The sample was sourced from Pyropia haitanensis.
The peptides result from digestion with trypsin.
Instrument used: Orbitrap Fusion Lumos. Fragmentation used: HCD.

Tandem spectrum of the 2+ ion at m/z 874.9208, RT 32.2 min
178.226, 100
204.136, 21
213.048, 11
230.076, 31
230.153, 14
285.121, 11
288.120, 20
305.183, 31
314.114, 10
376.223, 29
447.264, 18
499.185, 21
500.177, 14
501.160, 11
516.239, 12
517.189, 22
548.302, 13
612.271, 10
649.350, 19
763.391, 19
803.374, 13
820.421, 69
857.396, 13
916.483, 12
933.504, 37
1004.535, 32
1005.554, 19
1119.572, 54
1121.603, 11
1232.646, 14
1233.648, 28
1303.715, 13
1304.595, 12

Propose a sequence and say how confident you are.
DNTDALDALGNTTAATGK (very high)

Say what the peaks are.
- 204.136: y2
- 305.183: y3
- 376.223: y4
- 447.264: y5
- 548.302: y6
- 649.350: y7
- 763.391: y8
- 820.421: y9
- 933.504: y10
- 1004.535: y11
- 1119.572: y12
- 1232.646: y13
- 230.076: b2
- 517.189: b5
- 803.374: y9-NH3
- 916.483: y10-NH3
- 213.048: b2-NH3
- 499.185: b5-H2O
- 612.271: b6-H2O
- 288.120: internal-TDA

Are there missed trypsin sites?
No missed cleavages.

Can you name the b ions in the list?
b2 and b5.